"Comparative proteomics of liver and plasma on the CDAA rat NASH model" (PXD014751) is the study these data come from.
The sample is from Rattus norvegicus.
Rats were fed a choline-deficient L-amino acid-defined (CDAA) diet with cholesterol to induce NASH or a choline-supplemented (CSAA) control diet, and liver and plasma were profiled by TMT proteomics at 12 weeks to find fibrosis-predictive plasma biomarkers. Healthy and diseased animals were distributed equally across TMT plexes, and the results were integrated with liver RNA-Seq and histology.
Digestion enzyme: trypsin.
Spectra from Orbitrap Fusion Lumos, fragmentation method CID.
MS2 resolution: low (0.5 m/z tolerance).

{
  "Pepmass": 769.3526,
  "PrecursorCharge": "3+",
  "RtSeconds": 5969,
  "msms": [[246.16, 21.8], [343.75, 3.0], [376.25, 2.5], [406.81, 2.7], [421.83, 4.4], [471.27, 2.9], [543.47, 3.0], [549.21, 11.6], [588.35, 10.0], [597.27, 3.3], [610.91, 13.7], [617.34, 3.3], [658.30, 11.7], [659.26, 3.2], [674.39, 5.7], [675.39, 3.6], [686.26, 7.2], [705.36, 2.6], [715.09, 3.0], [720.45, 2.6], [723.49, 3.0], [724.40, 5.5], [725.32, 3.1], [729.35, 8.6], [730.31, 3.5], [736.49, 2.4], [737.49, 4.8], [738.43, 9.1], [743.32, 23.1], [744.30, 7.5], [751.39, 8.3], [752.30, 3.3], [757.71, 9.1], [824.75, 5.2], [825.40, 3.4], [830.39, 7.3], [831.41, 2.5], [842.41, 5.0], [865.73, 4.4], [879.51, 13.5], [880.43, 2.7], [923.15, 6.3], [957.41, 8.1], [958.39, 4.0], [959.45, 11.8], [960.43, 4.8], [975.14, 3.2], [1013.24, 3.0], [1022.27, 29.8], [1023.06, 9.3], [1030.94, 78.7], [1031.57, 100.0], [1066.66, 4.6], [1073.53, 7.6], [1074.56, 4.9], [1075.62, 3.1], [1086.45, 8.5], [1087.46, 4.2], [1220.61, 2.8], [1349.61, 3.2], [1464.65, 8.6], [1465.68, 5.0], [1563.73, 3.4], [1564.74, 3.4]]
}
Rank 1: [+229.1629]-QAGGDATENFEDVGHSTDAR
Confidence: confident
Mods: a TMT 6/10/11-plex tag on the N-terminus
Formula: C91[13C]4H145N28[15N]O38
Theoretical neutral mass: 2305.0410 Da
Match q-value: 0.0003
Matched peaks: 246.16 -> y2; 343.75 -> y6++; 421.83 -> y8++; 549.21 -> y5; 610.91 -> b10++; 617.34 -> y11++; 658.30 -> b5; 659.26 -> b5 isotope; 674.39 -> y12++; 686.26 -> y6; 729.35 -> b6; 730.31 -> b6 isotope; 743.32 -> y7; 744.30 -> y7 isotope; 824.75 -> y15++; 830.39 -> b7; 831.41 -> b7 isotope; 842.41 -> y8; 879.51 -> b15++; 957.41 -> y9; 958.39 -> y9 isotope; 959.45 -> b8; 960.43 -> b8 isotope; 975.14 -> y19++; 1022.27 -> b18-H2O++ or b18-NH3++; 1030.94 -> b18++; 1066.66 -> b19++; 1073.53 -> b9; 1074.56 -> b9 isotope; 1086.45 -> y10; 1087.46 -> y10 isotope; 1220.61 -> b10; 1349.61 -> b11; 1464.65 -> b12; 1465.68 -> b12 isotope; 1563.73 -> b13; 1564.74 -> b13 isotope